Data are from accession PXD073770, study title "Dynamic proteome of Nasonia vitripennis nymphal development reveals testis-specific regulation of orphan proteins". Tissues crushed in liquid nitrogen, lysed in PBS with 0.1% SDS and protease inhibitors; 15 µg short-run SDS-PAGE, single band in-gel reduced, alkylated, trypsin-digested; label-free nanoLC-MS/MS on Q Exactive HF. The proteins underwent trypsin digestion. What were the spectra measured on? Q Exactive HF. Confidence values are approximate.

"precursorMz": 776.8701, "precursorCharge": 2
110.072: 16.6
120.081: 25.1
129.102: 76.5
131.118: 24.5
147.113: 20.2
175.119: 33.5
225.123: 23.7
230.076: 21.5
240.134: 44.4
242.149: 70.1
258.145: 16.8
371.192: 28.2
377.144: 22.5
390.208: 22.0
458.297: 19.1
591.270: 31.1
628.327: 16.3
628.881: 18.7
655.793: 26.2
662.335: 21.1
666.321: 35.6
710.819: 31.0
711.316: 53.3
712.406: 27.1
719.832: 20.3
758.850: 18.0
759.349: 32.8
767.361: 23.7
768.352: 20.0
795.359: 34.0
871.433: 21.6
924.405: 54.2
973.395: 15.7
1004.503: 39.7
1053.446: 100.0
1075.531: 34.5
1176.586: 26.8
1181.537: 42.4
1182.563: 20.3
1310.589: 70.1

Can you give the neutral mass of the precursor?
Subtract 1.00728 from the m/z and multiply the result by 2: 1551.726 Da.

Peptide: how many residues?
13 residues.

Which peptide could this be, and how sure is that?
NDFTASEEEQVRK
Posterior probability: 90%
Other contenders: none

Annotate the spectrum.
y1 at 147.11; y8 at 1004.50; y9 at 1075.53; y10 at 1176.59; y11²⁺ at 662.34; y12²⁺ at 719.83; b2 at 230.08; b3 at 377.14; y1-H2O at 129.10; p-NH3²⁺ at 768.35; imm. F at 120.08
Likely co-fragmented peptide: IQEKEEEFENTR (2+, m/z 776.37): y1 at 175.12; b2 at 242.15; b3 at 371.19; y3 at 390.21; b5 at 628.33; y5 at 666.32; y6 at 795.36; y7 at 924.41; y8 at 1053.45; y9 at 1181.54; y10 at 1310.59